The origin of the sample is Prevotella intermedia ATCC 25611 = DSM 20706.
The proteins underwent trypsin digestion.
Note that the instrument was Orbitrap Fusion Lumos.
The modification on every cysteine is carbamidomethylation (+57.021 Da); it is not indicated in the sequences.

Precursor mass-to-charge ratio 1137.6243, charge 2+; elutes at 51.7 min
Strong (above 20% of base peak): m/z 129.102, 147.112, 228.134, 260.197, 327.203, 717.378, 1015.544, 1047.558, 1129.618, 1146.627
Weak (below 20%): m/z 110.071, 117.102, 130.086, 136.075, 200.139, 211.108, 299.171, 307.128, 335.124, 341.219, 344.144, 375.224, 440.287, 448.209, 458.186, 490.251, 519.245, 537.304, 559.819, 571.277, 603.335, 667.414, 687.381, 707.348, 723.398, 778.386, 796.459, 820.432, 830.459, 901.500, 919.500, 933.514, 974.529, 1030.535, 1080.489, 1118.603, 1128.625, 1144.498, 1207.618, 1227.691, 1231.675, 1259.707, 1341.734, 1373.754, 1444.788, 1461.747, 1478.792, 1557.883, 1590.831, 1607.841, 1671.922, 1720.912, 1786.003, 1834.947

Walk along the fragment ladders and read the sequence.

The precursor appears at m/z 1137.6243 with charge 2+; its neutral mass is 2273.234 Da.

y ions: C-terminus first, starting mass water plus a proton (19.018):
y1 147.112: +128.094 = K
y2 260.197: +113.085 = L/I
y3 375.224: +115.027 = D
y4 490.251: +115.027 = D
y5 603.335: +113.084 = L/I
y6 717.378: +114.043 = N
y7 830.459: +113.081 = L/I
y8 901.500: +71.041 = A
y9 1015.544: +114.044 = N
y10 1128.625: +113.081 = L/I
y11 1227.691: +99.066 = V
y12 1341.734: +114.043 = N
y13 1478.792: +137.058 = H
y14 1607.841: +129.049 = E
y15 1720.912: +113.071 = L/I
From: last y ion; to: whole peptide (MH+); difference: 553.33 = a gap that this step does not resolve

b series, N-terminal end first, starting from the mass of a proton (1.007):
b2 228.134: +227.127 = a gap, perhaps A + R, or L/I + N, or Q + V
b3 327.203: +99.069 = V
b4 440.287: +113.084 = L/I
b6 667.414: +227.127 = a gap, perhaps A + R, or L/I + N, or Q + V
b7 796.459: +129.045 = E
b8 933.514: +137.055 = H
b9 1047.558: +114.044 = N
b10 1146.627: +99.069 = V
b11 1259.707: +113.080 = L/I
b12 1373.754: +114.047 = N
b13 1444.788: +71.034 = A
b14 1557.883: +113.095 = L/I
b15 1671.922: +114.039 = N

From b 440.287, y 1720.912 and the neutral mass: 114.05 = N

Partial sequence: [227.127]VLNLEHNVLNALNLDDLK. Mass does not tell L from I, so L stands for either.

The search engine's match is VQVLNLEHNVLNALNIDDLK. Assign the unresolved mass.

The gap of 227.127 is VQ, calculated 227.127.
Peptide mass: 2273.238 Da (calculated).

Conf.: 99%
Ions assigned: 110.071 H immonium | 129.102 y1-H2O | 130.086 y1-NH3 | 147.112 y1 | 200.139 a2 | 211.108 b2-NH3 | 228.134 b2 | 260.197 y2 | 299.171 internal LNA | 327.203 b3 | 341.219 internal QVL | 344.144 internal IDD | 375.224 y3 | 440.287 b4 | 458.186 internal NIDD | 490.251 y4 | 537.304 b5-NH3 | 603.335 y5 | 667.414 b6 | 687.381 b12++ | 717.378 y6 | 796.459 b7 | 830.459 y7 | 901.500 y8 | 933.514 b8 | 974.529 y17++ | 1015.544 y9 | 1030.535 b9-NH3 | 1047.558 b9 | 1128.625 y10 | 1146.627 b10 | 1227.691 y11 | 1259.707 b11 | 1341.734 y12 | 1373.754 b12 | 1444.788 b13 | 1478.792 y13 | 1557.883 b14 | 1607.841 y14 | 1671.922 b15 | 1720.912 y15